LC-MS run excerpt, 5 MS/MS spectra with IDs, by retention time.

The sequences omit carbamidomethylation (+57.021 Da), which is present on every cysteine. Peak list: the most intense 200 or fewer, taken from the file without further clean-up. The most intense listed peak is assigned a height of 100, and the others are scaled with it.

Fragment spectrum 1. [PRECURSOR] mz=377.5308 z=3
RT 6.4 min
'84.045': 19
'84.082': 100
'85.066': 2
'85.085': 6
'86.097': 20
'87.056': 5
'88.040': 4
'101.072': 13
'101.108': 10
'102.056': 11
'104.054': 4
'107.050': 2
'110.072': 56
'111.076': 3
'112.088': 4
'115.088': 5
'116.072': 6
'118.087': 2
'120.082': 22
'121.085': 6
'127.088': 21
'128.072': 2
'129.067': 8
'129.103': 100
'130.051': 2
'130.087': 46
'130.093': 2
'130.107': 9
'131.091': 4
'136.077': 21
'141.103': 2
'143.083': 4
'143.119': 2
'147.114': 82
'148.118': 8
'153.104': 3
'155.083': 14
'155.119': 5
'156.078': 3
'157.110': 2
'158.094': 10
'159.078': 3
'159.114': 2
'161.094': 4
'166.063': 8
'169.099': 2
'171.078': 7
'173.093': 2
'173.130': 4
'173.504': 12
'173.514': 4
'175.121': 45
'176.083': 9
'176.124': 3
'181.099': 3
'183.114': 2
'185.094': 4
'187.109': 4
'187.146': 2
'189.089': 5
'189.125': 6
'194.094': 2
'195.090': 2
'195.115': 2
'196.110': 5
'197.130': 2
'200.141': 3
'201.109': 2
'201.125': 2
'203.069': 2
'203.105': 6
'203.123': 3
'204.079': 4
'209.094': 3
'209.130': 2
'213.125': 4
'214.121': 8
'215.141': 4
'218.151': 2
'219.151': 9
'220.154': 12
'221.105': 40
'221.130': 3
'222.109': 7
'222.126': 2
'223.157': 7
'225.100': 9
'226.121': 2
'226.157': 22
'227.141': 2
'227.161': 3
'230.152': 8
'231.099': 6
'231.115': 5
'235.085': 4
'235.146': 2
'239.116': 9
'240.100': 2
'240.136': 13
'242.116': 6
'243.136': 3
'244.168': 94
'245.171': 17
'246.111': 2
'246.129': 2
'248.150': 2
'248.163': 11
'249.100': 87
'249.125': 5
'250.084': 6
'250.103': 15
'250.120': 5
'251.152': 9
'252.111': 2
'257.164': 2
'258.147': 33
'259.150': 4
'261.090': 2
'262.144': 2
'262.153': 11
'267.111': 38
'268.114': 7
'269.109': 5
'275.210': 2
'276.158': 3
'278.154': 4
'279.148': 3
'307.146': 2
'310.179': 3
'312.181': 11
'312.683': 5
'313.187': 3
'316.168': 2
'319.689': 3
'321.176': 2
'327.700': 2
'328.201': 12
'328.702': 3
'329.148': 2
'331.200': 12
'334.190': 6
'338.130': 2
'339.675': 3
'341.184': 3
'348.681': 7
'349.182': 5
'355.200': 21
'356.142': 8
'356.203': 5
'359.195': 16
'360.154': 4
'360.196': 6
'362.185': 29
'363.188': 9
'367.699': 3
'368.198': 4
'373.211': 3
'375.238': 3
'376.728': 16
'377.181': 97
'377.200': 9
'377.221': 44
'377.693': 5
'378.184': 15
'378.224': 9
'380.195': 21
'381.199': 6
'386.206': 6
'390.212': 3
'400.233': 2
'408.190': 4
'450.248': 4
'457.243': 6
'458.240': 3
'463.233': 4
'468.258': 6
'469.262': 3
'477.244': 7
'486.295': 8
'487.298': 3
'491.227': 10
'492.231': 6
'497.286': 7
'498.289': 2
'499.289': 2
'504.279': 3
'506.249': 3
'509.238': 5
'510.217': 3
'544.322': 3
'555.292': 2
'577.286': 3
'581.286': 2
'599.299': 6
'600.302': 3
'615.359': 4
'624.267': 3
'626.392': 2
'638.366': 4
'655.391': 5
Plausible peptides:
#1 KQEAPAEETK [high]
Calculated monoisotopic mass: 1129.5615 Da | Protein match: Dihydrolipoyllysine-residue acetyltransferase component of pyruvate dehydrogenase complex, mitochondrial (LAT1, P12695) | Species: Saccharomyces cerevisiae
Annotation: 129.103 -> y1-H2O | 84.082 -> immonium K-NH3 | 147.114 -> y1 | 130.087 -> y1-NH3 | 84.045 -> immonium E-H2O | 359.195 -> y3-H2O | 101.072 -> immonium Q | 240.136 -> b2-NH3 | 102.056 -> immonium E | 248.163 -> y2 | 101.108 -> a1 | 148.118 -> y1 isotope | 230.152 -> y2-H2O | 360.196 -> y3-H2O isotope | 116.072 -> y2-NH3²⁺ | 386.206 -> b3 | 85.085 -> immonium K-NH3 isotope | 457.243 -> b4 | 185.094 -> b3-NH3²⁺ | 131.091 -> y1-NH3 isotope | 368.198 -> b3-H2O | 577.286 -> y5 | 506.249 -> y4 | 257.164 -> b2

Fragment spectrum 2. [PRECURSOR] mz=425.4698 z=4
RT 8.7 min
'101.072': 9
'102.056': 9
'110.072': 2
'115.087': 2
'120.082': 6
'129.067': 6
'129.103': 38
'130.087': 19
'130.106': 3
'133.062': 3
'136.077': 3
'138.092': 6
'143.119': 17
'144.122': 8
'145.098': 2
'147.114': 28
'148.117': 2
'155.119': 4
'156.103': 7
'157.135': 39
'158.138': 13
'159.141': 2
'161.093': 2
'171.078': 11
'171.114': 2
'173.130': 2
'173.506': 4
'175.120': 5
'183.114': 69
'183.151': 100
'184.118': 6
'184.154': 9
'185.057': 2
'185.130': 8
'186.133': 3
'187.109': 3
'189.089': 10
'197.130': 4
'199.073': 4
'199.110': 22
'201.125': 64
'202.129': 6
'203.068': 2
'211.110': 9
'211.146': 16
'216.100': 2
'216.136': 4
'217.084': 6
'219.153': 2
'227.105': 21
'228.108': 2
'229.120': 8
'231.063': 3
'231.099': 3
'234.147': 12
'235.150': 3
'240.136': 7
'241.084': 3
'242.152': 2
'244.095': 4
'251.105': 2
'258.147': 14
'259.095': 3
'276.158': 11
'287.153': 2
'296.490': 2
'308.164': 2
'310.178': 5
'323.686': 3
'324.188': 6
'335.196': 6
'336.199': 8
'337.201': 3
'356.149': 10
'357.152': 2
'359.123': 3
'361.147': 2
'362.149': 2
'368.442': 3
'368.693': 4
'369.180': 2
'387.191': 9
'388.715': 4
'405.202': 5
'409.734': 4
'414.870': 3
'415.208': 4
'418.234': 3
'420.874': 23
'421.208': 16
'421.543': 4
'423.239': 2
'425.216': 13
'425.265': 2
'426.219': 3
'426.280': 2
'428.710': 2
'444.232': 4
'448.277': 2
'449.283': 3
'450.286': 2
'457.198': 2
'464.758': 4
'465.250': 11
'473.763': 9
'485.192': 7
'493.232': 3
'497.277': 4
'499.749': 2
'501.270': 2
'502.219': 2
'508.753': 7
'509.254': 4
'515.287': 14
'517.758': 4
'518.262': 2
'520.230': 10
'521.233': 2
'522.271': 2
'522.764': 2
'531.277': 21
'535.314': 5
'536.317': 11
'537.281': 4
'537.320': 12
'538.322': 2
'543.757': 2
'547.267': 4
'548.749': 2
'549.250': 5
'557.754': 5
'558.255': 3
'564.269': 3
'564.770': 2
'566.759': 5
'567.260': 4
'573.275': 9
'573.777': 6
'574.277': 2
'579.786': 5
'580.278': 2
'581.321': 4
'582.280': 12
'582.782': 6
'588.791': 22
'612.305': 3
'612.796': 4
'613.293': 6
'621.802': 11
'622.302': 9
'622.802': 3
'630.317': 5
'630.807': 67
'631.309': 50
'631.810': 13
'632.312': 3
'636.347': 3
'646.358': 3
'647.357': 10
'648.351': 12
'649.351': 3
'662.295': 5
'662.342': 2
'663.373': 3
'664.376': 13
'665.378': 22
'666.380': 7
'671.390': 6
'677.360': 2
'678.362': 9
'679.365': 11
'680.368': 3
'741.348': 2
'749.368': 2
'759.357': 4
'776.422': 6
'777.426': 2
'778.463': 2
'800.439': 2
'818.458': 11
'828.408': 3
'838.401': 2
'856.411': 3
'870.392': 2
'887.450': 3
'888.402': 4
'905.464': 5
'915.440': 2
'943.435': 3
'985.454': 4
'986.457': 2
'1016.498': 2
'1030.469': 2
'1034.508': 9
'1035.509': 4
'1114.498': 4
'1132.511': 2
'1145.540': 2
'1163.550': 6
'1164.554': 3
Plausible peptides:
#1 EVPIPEEEKKDEEK [very high]
Calculated monoisotopic mass: 1697.8360 Da
Annotation: 630.807 -> y10²⁺ | 201.125 -> a2 | 631.309 -> y10²⁺ isotope | 129.103 -> y1-H2O | 147.114 -> y1 | 420.874 -> y10³⁺ | 130.087 -> y1-NH3 | 421.208 -> y10³⁺ isotope | 258.147 -> y2-H2O | 515.287 -> internal-EEKK | 631.810 -> y10²⁺ 2nd isotope | 582.280 -> y9²⁺ | 621.802 -> y10-H2O²⁺ | 276.158 -> y2 | 536.317 -> b5 | 520.230 -> y4 | 356.149 -> internal-PEE | 573.275 -> y9-H2O²⁺ | 622.302 -> y10-H2O²⁺ isotope | 387.191 -> y3-H2O | 102.056 -> a1 | 1034.508 -> y8 | 211.110 -> b2-H2O | 229.120 -> b2 | 485.192 -> internal-PEEE | 508.753 -> y8-H2O²⁺ | 582.782 -> y9²⁺ isotope | 573.777 -> y9-H2O²⁺ isotope | 776.422 -> y6 | 202.129 -> a2 isotope | 1163.550 -> y9 | 905.464 -> y7 | 405.202 -> y3 | 630.317 -> y5-H2O | 517.758 -> y8²⁺ | 1035.509 -> y8 isotope | 421.543 -> y10³⁺ 2nd isotope | 509.254 -> y8-H2O²⁺ isotope | 388.715 -> y6²⁺ | 444.232 -> y7-H2O²⁺ | 581.321 -> b10-H2O²⁺ | 368.693 -> y12⁴⁺ isotope | 368.442 -> y12⁴⁺ | 130.106 -> y1-H2O isotope | 1164.554 -> y9 isotope | 632.312 -> y10²⁺ 3rd isotope | 622.802 -> y10-H2O²⁺ 2nd isotope | 887.450 -> y7-H2O | 1016.498 -> y8-H2O | 518.262 -> y8²⁺ isotope | 501.270 -> internal-EKKD | 521.233 -> y4 isotope | 148.117 -> y1 isotope | 502.219 -> y4-H2O | 308.164 -> b3-H2O | 357.152 -> internal-PEE isotope | 777.426 -> y6 isotope | 574.277 -> y9-H2O²⁺ 2nd isotope | 1145.540 -> y9-H2O
Probably co-isolated: ALQSLTSK (2+), giving 185.130 -> b2 | 234.147 -> y2 | 335.196 -> y3 | 448.277 -> y4 | 535.314 -> y5 | 663.373 -> y6

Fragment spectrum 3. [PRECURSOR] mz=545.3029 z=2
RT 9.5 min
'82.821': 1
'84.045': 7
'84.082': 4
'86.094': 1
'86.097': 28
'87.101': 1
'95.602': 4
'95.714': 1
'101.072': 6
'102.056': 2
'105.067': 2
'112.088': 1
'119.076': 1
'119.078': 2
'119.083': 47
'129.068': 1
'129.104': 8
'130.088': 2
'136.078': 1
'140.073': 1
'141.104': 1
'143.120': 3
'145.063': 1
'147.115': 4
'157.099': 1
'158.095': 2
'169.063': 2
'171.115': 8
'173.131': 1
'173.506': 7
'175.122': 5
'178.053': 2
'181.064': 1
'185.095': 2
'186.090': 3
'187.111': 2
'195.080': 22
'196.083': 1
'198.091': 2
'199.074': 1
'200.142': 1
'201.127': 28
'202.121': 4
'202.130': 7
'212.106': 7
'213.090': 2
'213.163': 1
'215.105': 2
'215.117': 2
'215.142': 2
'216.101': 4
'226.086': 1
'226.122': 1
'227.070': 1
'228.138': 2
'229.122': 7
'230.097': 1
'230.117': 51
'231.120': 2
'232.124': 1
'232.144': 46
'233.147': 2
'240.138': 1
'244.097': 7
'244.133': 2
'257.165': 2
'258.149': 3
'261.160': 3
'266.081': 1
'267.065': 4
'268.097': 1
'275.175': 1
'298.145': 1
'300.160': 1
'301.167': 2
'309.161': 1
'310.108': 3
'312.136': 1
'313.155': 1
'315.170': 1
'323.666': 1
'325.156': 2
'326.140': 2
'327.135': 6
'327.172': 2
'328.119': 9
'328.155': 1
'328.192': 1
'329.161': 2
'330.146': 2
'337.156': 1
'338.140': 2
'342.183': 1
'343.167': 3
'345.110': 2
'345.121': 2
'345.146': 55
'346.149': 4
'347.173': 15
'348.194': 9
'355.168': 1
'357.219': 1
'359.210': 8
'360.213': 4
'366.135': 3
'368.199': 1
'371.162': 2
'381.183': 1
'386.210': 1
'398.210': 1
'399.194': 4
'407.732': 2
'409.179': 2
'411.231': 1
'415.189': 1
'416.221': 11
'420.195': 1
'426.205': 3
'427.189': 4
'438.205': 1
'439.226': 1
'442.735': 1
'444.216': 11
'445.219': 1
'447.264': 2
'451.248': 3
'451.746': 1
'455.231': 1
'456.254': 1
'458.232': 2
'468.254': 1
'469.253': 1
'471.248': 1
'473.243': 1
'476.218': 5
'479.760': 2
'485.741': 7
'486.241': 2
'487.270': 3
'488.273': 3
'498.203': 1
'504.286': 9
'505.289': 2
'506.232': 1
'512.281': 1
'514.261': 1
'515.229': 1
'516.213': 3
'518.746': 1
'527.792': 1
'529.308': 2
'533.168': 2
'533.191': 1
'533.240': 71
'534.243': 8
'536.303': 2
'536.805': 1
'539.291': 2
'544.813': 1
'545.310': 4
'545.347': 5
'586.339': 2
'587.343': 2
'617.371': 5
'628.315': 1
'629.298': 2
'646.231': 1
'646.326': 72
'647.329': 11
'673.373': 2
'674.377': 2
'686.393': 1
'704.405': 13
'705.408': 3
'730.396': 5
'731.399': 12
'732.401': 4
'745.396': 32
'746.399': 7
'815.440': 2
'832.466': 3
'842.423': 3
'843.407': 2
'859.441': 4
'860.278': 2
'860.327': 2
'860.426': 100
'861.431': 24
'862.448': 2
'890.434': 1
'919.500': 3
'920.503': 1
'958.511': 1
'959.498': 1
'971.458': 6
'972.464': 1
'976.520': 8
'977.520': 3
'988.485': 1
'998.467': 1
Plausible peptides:
#1 LGSQSLGVSNK [high]
Calculated monoisotopic mass: 1088.5826 Da | Protein match: Proteasome subunit beta type-3 (PUP3, P25451) | Species: Saccharomyces cerevisiae
Annotation: 86.097 -> immonium L/I | 704.405 -> y7 | 504.286 -> y5 | 348.194 -> y3 | 129.104 -> y1-H2O | 976.520 -> y10 | 171.115 -> b2 | 84.045 -> immonium Q-NH3 | 101.072 -> immonium Q | 617.371 -> y6 | 147.115 -> y1 | 84.082 -> immonium K-NH3 | 545.310 -> precursor²⁺ | 451.248 -> y9-H2O²⁺ | 705.408 -> y7 isotope | 143.120 -> a2 | 919.500 -> y9 | 261.160 -> y2 | 258.149 -> b3 | 977.520 -> y10 isotope | 832.466 -> y8 | 815.440 -> y8-NH3 | 447.264 -> y4 | 505.289 -> y5 isotope | 479.760 -> y10-H2O²⁺ | 407.732 -> y8-H2O²⁺ | 536.303 -> precursor-H2O²⁺ | 244.133 -> y2-NH3 | 130.088 -> y1-NH3 | 455.231 -> b5-H2O | 368.199 -> b4-H2O | 958.511 -> y10-H2O | 959.498 -> y10-NH3 | 451.746 -> y9-H2O²⁺ isotope | 473.243 -> b5 | 386.210 -> b4 | 686.393 -> y7-H2O | 920.503 -> y9 isotope | 87.101 -> immonium L/I isotope | 536.805 -> precursor-H2O²⁺ isotope | 240.138 -> b3-H2O

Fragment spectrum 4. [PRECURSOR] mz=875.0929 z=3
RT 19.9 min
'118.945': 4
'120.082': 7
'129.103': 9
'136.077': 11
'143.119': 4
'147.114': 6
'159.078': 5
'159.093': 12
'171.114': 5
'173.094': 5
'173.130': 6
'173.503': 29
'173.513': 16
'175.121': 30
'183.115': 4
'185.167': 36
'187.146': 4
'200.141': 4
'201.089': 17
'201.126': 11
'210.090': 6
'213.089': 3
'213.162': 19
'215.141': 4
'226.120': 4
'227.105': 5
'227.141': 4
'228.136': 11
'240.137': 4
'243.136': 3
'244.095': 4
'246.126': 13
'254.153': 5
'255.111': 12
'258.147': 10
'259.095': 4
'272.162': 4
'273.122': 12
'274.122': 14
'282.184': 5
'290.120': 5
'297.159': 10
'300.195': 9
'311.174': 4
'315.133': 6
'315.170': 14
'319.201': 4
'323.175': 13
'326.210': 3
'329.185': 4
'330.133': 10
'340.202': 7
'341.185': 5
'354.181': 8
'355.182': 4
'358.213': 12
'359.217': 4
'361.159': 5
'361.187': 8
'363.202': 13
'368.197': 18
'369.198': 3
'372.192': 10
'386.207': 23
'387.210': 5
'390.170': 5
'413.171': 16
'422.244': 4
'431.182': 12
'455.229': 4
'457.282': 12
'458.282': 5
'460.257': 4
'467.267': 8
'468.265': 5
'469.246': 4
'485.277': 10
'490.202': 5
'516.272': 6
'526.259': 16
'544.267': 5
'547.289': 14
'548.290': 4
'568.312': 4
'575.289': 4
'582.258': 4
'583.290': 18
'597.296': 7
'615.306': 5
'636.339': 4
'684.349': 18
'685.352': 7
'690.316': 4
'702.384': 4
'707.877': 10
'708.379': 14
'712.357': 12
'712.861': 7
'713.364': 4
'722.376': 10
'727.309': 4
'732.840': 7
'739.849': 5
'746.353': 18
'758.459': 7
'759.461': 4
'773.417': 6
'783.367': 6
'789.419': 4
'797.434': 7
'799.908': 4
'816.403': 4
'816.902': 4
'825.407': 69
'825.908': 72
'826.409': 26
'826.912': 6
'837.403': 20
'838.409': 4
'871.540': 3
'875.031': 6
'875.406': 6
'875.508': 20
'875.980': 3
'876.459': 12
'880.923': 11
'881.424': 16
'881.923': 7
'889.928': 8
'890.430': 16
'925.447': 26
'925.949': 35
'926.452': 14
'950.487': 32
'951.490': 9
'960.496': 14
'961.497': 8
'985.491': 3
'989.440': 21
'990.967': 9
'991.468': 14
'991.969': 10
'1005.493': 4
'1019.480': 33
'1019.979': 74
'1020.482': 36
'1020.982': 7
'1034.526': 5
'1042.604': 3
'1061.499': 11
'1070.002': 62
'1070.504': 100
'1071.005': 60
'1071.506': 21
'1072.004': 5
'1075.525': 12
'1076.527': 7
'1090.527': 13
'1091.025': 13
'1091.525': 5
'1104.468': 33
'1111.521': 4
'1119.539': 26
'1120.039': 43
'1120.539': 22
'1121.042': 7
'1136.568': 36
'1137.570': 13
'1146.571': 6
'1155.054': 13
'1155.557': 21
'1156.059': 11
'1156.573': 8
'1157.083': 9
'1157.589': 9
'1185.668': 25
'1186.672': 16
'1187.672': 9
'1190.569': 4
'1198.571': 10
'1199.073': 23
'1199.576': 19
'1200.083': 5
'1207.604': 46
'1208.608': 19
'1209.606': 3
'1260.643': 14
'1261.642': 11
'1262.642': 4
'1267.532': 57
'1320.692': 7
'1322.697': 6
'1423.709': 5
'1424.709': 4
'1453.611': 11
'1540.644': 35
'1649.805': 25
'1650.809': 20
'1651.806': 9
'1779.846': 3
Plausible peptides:
#1 GGISAVTGMAEPEYGKDYIHSVADR [very high]
Calculated monoisotopic mass: 2622.2384 Da | Protein match: Ceramide-binding protein SVF1 (SVF1, Q05515) | Species: Saccharomyces cerevisiae
Annotation: 1070.504 -> y19²⁺ isotope | 1019.979 -> y18²⁺ isotope | 825.908 -> y14²⁺ isotope | 825.407 -> y14²⁺ | 1070.002 -> y19²⁺ | 1071.005 -> y19²⁺ 2nd isotope | 1120.039 -> y20²⁺ isotope | 1020.482 -> y18²⁺ 2nd isotope | 925.949 -> y16²⁺ isotope | 1019.480 -> y18²⁺ | 175.121 -> y1 | 826.409 -> y14²⁺ 2nd isotope | 1119.539 -> y20²⁺ | 925.447 -> y16²⁺ | 1649.805 -> y14 | 386.207 -> b5 | 1199.073 -> y22²⁺ isotope | 1120.539 -> y20²⁺ 2nd isotope | 1071.506 -> y19²⁺ 3rd isotope | 1155.557 -> y21²⁺ isotope | 1650.809 -> y14 isotope | 1199.576 -> y22²⁺ 2nd isotope | 684.349 -> y6 | 368.197 -> b5-H2O | 881.424 -> y15-H2O²⁺ isotope | 890.430 -> y15²⁺ isotope | 1260.643 -> y11 | 547.289 -> y5 | 960.496 -> y8 | 991.468 -> y17²⁺ isotope | 926.452 -> y16²⁺ 2nd isotope | 315.170 -> b4 | 1155.054 -> y21²⁺ | 1075.525 -> y9 | 358.213 -> a5 | 457.282 -> a6 | 273.122 -> y2-NH3 | 712.357 -> y12²⁺ | 1156.059 -> y21²⁺ 2nd isotope | 136.077 -> immonium Y | 880.923 -> y15-H2O²⁺ | 228.136 -> b3 | 1061.499 -> y19-NH3²⁺ | 1261.642 -> y11 isotope | 485.277 -> b6 | 1198.571 -> y22²⁺ | 258.147 -> internal-GIS | 991.969 -> y17²⁺ 2nd isotope | 297.159 -> b4-H2O | 990.967 -> y17²⁺ | 1651.806 -> y14 2nd isotope | 361.187 -> y3 | 889.928 -> y15²⁺ | 961.497 -> y8 isotope | 467.267 -> b6-H2O | 1076.527 -> y9 isotope | 1121.042 -> y20²⁺ 3rd isotope | 1020.982 -> y18²⁺ 3rd isotope | 685.352 -> y6 isotope | 797.434 -> y7 | 712.861 -> y12²⁺ isotope | 881.923 -> y15-H2O²⁺ 2nd isotope | 826.912 -> y14²⁺ 3rd isotope | 458.282 -> a6 isotope | 1423.709 -> y12 | 1200.083 -> y22²⁺ 3rd isotope | 361.159 -> internal-TGMA | 290.120 -> internal-TGM | 387.210 -> b5 isotope | 390.170 -> internal-PEY | 254.153 -> internal-ISA-H2O | 1424.709 -> y12 isotope | 460.257 -> y4 | 329.185 -> internal-GISA | 240.137 -> internal-GIS-H2O | 548.290 -> y5 isotope | 1262.642 -> y11 2nd isotope | 200.141 -> a3 | 816.403 -> y14-H2O²⁺ | 568.312 -> b7-H2O | 816.902 -> y14-H2O²⁺ isotope | 690.316 -> internal-PEYGKD | 272.162 -> internal-ISA | 575.289 -> internal-PEYGK | 359.217 -> a5 isotope | 713.364 -> y12²⁺ 2nd isotope | 369.198 -> b5-H2O isotope

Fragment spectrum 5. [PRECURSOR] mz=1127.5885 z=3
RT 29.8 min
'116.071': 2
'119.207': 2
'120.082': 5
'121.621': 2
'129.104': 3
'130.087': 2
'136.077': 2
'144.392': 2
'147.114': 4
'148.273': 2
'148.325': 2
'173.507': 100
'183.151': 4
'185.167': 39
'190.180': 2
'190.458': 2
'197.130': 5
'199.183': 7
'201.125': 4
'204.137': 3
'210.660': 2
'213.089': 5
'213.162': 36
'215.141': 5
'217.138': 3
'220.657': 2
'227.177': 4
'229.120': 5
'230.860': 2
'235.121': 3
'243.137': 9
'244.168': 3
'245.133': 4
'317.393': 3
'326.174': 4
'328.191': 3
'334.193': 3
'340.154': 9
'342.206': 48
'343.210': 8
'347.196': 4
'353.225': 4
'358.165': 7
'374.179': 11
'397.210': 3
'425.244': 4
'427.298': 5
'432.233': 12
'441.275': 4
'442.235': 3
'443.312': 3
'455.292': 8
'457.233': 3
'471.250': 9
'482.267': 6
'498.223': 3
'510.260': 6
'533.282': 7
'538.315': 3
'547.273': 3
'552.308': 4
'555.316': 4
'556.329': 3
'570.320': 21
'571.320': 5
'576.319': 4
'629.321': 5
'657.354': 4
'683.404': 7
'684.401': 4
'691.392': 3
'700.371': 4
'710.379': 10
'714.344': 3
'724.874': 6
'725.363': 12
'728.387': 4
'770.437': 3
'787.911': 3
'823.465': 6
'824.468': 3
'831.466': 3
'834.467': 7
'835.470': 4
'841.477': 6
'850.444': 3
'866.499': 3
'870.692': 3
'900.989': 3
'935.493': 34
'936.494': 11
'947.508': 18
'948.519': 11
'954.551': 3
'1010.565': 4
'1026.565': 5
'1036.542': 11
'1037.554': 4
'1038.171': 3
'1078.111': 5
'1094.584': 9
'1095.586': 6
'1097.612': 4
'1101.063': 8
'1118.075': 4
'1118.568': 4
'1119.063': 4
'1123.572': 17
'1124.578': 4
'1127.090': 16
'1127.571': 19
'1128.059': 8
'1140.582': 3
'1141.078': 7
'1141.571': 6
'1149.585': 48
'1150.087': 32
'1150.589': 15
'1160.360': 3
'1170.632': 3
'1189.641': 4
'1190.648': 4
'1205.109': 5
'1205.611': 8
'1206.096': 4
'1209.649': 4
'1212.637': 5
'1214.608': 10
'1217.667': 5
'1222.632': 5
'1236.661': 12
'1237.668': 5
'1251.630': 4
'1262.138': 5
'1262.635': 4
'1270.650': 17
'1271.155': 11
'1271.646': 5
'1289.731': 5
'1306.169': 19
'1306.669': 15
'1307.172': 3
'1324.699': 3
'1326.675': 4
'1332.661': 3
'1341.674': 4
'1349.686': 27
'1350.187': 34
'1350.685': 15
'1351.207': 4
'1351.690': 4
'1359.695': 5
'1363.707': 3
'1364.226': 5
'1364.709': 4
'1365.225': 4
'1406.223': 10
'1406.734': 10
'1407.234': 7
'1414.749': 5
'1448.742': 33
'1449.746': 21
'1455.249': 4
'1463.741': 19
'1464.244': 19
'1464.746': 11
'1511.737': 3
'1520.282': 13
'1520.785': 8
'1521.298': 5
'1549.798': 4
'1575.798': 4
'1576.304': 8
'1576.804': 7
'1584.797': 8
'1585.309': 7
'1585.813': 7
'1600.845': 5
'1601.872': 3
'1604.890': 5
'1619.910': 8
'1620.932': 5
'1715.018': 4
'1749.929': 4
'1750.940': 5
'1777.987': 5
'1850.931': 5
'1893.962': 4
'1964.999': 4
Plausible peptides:
#1 VIEIDLSAIEPHVNGPFTPDLSTPISQYAEK [very high]
Calculated monoisotopic mass: 3379.7188 Da | Protein match: Homocitrate dehydratase, mitochondrial (ACO2, P39533) | Species: Saccharomyces cerevisiae
Annotation: 342.206 -> b3 | 1149.585 -> y21²⁺ | 185.167 -> a2 | 213.162 -> b2 | 1350.187 -> y25²⁺ isotope | 935.493 -> y8 | 1448.742 -> y13 | 1150.087 -> y21²⁺ isotope | 1349.686 -> y25²⁺ | 1449.746 -> y13 isotope | 570.320 -> b5 | 1463.741 -> y27²⁺ | 1464.244 -> y27²⁺ isotope | 1306.169 -> y24²⁺ | 1270.650 -> y23²⁺ | 1123.572 -> y10 | 1350.685 -> y25²⁺ 2nd isotope | 1150.589 -> y21²⁺ 2nd isotope | 1306.669 -> y24²⁺ isotope | 1520.282 -> y28²⁺ | 1236.661 -> y11 | 936.494 -> y8 isotope | 1464.746 -> y27²⁺ 2nd isotope | 1036.542 -> y9 | 1271.155 -> y23²⁺ isotope | 1406.223 -> y26²⁺ | 1406.734 -> y26²⁺ isotope | 340.154 -> internal-EID-H2O | 471.250 -> internal-IEID | 243.137 -> internal-IE | 455.292 -> b4 | 1520.785 -> y28²⁺ isotope | 1584.797 -> y29²⁺ | 1101.063 -> y20²⁺ | 1205.611 -> y22-H2O²⁺ isotope | 343.210 -> b3 isotope | 1576.304 -> y29-H2O²⁺ isotope | 1576.804 -> y29-H2O²⁺ 2nd isotope | 683.404 -> b6 | 358.165 -> internal-EID | 1407.234 -> y26²⁺ 2nd isotope | 1141.078 -> y21-NH3²⁺ | 1585.813 -> y29²⁺ 2nd isotope | 1585.309 -> y29²⁺ isotope | 724.874 -> y13²⁺ | 510.260 -> y4 | 1141.571 -> y21-NH3²⁺ isotope | 841.477 -> b8 | 823.465 -> b8-H2O | 120.082 -> immonium F | 571.320 -> b5 isotope | 229.120 -> internal-ID | 1237.668 -> y11 isotope | 1262.138 -> y23-NH3²⁺ | 1521.298 -> y28²⁺ 2nd isotope | 213.089 -> internal-PD | 1850.931 -> y17 | 1271.646 -> y23²⁺ 2nd isotope | 215.141 -> internal-IE-CO | 1205.109 -> y22-H2O²⁺ | 427.298 -> a4 | 326.174 -> internal-PDL | 1262.635 -> y23-NH3²⁺ isotope | 1575.798 -> y29-H2O²⁺ | 147.114 -> y1 | 347.196 -> y3 | 552.308 -> b5-H2O | 245.133 -> internal-PF | 201.125 -> internal-LS | 684.401 -> b6 isotope | 1549.798 -> y14 | 1037.554 -> y9 isotope | 1124.578 -> y10 isotope | 235.121 -> internal-PH | 770.437 -> b7 | 129.104 -> y1-H2O | 1307.172 -> y24²⁺ 2nd isotope | 1363.707 -> b26-NH3²⁺ | 217.138 -> internal-PF-CO | 824.468 -> b8-H2O isotope | 1140.582 -> y21-H2O²⁺ | 334.193 -> internal-PHV | 130.087 -> y1-NH3 | 136.077 -> immonium Y

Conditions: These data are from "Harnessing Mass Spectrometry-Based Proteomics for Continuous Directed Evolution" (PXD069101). Sample: Saccharomyces cerevisiae. Yeast OrthoRep populations carrying the Arabidopsis methionine synthases AtMS1 or AtMS2 were continuously evolved under rising selenomethionine in methionine-free medium. Label-free untargeted proteomics compared evolved with unevolved (starter) populations of each enzyme to assess target enzyme abundance and host methionine metabolic adaptation. The sample: method: nano C18 LC, Orbitrap Fusion DDA, label-free. Digestion enzyme: trypsin. These are HCD spectra.